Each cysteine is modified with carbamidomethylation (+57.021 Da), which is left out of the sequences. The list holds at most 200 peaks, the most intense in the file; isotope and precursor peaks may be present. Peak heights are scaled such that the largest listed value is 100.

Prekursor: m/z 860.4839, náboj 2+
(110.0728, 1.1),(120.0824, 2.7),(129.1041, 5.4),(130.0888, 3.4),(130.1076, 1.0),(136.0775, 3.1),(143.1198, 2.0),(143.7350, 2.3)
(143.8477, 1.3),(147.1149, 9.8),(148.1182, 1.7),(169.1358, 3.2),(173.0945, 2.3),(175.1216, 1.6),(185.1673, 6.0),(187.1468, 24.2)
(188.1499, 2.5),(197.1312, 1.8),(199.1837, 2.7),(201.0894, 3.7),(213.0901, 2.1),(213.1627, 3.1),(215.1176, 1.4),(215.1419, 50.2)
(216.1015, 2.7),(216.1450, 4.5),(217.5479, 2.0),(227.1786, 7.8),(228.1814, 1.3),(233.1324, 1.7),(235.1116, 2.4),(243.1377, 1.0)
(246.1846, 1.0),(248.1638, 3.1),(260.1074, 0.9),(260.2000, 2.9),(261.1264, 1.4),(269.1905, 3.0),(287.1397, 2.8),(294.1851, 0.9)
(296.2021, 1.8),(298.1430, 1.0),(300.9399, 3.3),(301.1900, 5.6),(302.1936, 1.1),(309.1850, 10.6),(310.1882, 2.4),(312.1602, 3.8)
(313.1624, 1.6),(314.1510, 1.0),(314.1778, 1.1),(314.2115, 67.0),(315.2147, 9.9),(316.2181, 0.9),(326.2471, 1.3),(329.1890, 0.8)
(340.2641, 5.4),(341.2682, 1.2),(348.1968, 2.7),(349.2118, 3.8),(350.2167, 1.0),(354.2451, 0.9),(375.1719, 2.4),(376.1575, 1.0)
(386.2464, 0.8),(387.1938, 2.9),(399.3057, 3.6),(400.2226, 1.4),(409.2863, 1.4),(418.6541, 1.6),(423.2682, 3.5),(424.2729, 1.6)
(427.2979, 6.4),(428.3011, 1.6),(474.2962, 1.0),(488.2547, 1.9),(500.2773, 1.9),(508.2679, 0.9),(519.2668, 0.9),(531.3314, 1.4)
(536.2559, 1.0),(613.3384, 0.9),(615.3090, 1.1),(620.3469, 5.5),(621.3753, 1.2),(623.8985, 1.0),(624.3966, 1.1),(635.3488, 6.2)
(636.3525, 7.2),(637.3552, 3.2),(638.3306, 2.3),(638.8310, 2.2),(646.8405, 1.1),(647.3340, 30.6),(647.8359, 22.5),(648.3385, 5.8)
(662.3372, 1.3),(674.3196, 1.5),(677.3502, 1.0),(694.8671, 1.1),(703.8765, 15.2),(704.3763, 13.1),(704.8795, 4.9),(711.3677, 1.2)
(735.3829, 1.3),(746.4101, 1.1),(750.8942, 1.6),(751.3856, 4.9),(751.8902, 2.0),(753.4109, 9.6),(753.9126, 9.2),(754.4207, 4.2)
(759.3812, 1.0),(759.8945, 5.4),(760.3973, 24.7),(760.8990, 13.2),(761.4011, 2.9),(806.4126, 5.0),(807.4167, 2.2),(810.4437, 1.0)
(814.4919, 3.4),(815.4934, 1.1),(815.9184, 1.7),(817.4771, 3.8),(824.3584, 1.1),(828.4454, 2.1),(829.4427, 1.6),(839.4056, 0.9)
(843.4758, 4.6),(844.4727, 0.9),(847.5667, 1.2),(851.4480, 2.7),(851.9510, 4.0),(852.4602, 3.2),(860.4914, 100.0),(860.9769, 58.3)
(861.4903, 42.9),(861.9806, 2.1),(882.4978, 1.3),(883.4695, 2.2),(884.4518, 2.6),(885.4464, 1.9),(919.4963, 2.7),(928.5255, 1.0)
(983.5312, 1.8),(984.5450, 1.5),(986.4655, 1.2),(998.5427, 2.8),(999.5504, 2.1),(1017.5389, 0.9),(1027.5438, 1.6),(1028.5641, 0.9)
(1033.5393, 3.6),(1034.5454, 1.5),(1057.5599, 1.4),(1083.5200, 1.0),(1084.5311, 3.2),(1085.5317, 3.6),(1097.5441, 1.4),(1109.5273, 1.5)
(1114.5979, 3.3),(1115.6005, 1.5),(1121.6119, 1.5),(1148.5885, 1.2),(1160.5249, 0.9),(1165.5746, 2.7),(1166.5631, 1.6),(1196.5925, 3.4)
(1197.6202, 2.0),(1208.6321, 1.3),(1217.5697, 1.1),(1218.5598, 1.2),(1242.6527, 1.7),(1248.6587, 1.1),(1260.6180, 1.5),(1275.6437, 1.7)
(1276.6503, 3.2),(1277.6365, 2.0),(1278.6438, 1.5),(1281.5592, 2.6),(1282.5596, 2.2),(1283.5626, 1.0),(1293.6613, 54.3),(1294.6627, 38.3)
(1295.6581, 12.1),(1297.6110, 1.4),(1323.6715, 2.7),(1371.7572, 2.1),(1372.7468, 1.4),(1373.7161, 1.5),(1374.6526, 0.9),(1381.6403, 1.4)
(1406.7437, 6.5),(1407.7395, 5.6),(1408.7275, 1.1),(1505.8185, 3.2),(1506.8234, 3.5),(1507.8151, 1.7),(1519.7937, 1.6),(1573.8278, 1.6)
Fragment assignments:
147.1149 → y1
248.1638 → y2
349.2118 → y3
620.3469 → y5
806.4126 → y7
919.4963 → y8
1033.5393 → y9
1293.6613 → y11
647.3340 → y11²⁺
1406.7437 → y12
703.8765 → y12²⁺
1505.8185 → y13
753.4109 → y13²⁺
215.1419 → b2
314.2115 → b3
427.2979 → b4
129.1041 → y1-H2O
130.0888 → y1-NH3
508.2679 → y9-H2O²⁺
1275.6437 → y11-H2O
638.3306 → y11-H2O²⁺
694.8671 → y12-H2O²⁺
197.1312 → b2-H2O
296.2021 → b3-H2O
409.2863 → b4-H2O
187.1468 → a2
185.1673 → internal-IV-CO
213.1627 → internal-IV
233.1324 → internal-PY-CO
261.1264 → internal-PY
326.2471 → internal-IVL
375.1719 → internal-PYN
488.2547 → internal-LPYN
674.3196 → internal-PYNIAD
136.0775 → Imm-Y
130.1076 → y1-H2O+i
148.1182 → y1+i
188.1499 → a2+i
216.1450 → b2+i
315.2147 → b3+i
316.2181 → b3+2i
350.2167 → y3+i
428.3011 → b4+i
638.8310 → y11-H2O²⁺+i
647.8359 → y11²⁺+i
648.3385 → y11²⁺+2i
704.3763 → y12²⁺+i
704.8795 → y12²⁺+2i
753.9126 → y13²⁺+i
754.4207 → y13²⁺+2i
807.4167 → y7+i
1034.5454 → y9+i
1294.6627 → y11+i
1295.6581 → y11+2i
1407.7395 → y12+i
1506.8234 → y13+i
1507.8151 → y13+2i
Best candidate: TIVLPYNIADRDTTK
Match confidence: 99%
Monoisotopic mass: 1718.9203 Da
Mass error: +19.1 ppm
Taxon: Carnobacterium maltaromaticum
Residues the ladder does not order: T1-I2, P5-Y6, A9-D10, R11-D12
Apparently also in the isolation window: AEPVDSHTFVPDYLK, charge 2, m/z 859.44; its peaks: b2 201.0894, y2 260.2000, b3 298.1430, y3 423.2682, y5 635.3488, b10 1083.5200

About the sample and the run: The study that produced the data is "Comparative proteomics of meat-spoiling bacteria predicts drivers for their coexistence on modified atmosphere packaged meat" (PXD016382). Sample conditions: material: bacterial cells; medium: meat simulation medium; time: exponential growth phase. Proteolytic enzyme: trypsin. Instrument: Q Exactive HF-X, HCD.